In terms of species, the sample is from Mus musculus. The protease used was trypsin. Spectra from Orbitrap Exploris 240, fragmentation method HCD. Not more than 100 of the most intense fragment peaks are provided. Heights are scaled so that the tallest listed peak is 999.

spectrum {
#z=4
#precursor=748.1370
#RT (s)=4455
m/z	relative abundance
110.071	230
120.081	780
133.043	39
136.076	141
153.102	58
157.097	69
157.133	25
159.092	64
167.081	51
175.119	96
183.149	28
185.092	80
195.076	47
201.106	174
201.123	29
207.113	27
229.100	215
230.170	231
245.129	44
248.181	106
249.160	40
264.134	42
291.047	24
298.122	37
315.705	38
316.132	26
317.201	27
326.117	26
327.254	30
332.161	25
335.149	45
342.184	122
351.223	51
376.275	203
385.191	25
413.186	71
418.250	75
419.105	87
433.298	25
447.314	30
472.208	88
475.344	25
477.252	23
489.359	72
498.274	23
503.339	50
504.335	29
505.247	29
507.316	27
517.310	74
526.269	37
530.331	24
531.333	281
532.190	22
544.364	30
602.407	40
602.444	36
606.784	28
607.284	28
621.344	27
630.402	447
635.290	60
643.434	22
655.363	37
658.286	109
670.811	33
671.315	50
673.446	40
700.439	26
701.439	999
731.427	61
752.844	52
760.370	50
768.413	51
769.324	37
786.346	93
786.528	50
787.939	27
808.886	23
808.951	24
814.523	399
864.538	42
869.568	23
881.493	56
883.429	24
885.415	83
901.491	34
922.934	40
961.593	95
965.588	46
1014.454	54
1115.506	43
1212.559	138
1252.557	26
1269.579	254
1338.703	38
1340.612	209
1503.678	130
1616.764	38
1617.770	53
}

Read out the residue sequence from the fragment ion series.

The neutral mass of the precursor (m/z 748.1370, 4+) is 2988.519 Da.

y ions read from the C-terminal end; the starting point is water plus a proton (19.018):
y1 175.119: +156.101 = R
y2 335.149: +160.030 = C(+57.02)
y3 472.208: +137.059 = H
y4 658.286: +186.078 = W
y5 786.346: +128.060 = Q
y6 885.415: +99.069 = V
y7 1014.454: +129.039 = E
y8 1115.506: +101.052 = T
y9 1212.559: +97.053 = P
y10 1269.579: +57.020 = G
y11 1340.612: +71.033 = A
y12 1503.678: +163.066 = Y
y13 1616.764: +113.086 = L/I
Whole peptide (MH+) minus the last y ion: 1372.76 = a gap that this step does not resolve

Take a proton (1.007) as the start and read the b series from the N-terminus:
b1 317.201: +316.194 = S with the terminal +229.16
b2 418.250: +101.049 = T
b3 531.333: +113.083 = L/I
b4 630.402: +99.069 = V
b5 701.439: +71.037 = A
b6 814.523: +113.084 = L/I
b7 961.593: +147.070 = F

b 961.593 plus y 1616.764 differs from the neutral mass plus two protons by 412.18 = a gap that this step does not resolve

Partial sequence: (+229.16)-STLVALF<412.18>LYAGPTEVQWHC(+57.02)R. Leu and Ile weigh the same, so both are written L.

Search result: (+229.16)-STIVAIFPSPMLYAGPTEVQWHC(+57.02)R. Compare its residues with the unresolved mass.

412.18 = PSPM (calculated 412.178)
Whole peptide: calculated 2988.519 Da, measured 2988.519.

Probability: 99%
Marked peaks: imm H at 110.071, imm F at 120.081, imm C(cam) at 133.043, imm Y at 136.076, int(PS-CO) at 157.097, imm W at 159.092, int(PS-H2O) at 167.081, y1+ at 175.119, int(PS) at 185.092, int(PM-CO) at 201.106, int(PM) at 229.100, cleaved tag at 230.170, int(FP) at 245.129, int(SPM-H2O) at 298.122, int(SPM) at 316.132, b1+ at 317.201, int(FPS) at 332.161, y2+ at 335.149, int(PML) at 342.184, int(PSPM) at 413.186, b2+ at 418.250, y3+ at 472.208, a3+ at 503.339, int(PMLY) at 505.247, int(PSPML) at 526.269, b3+ at 531.333, a4+ at 602.407, y9++ at 606.784, y9++ isotope at 607.284, b4+ at 630.402, y10++ at 635.290, y4+ at 658.286, y11++ at 670.811, y11++ isotope at 671.315, a5+ at 673.446, b5+ at 701.439, y5-NH3+ at 769.324, y5+ at 786.346, a6+ at 786.528, y13++ at 808.886, b6+ at 814.523, y6+ at 885.415, y15++ at 922.934, b7+ at 961.593, y7+ at 1014.454, y8+ at 1115.506, y9+ at 1212.559, y10-NH3+ at 1252.557, y10+ at 1269.579, y11+ at 1340.612, y12+ at 1503.678, y13+ at 1616.764, y13+ isotope at 1617.770